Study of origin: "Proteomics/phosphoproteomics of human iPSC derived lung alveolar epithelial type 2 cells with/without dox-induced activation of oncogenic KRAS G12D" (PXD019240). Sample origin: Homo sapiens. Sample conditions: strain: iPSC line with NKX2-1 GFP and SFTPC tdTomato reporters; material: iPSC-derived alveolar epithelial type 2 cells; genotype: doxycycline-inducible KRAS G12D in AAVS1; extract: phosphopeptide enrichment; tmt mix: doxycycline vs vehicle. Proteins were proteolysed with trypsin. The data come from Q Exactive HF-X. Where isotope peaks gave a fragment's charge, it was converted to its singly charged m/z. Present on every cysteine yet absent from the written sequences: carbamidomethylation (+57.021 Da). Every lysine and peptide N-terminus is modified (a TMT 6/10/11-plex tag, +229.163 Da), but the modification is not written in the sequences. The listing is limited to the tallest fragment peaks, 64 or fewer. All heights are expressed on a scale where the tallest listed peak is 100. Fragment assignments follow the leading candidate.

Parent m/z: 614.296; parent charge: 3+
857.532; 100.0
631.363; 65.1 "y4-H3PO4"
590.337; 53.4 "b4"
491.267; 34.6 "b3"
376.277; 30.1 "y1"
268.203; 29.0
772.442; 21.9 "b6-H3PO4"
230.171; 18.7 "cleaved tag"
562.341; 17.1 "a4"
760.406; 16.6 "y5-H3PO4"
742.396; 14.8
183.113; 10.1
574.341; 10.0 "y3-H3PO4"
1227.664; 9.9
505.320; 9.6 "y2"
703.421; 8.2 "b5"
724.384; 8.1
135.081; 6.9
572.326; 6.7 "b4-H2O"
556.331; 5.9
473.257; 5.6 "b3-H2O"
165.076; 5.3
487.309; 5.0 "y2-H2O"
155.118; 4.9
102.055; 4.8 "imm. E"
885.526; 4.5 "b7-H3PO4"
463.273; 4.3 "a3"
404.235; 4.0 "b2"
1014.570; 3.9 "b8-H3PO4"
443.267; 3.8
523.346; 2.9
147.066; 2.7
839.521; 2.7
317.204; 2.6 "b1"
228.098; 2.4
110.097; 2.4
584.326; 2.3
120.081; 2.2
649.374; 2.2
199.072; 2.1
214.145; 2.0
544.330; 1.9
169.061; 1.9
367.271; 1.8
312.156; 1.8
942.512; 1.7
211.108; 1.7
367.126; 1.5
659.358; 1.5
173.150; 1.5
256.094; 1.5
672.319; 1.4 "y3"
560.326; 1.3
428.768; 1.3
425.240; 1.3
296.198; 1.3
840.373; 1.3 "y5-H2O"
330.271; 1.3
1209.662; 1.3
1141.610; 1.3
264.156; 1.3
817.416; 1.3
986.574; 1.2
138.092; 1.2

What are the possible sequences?
SSSVLS(ph)LEGS(ph)EK
Reliability: 99%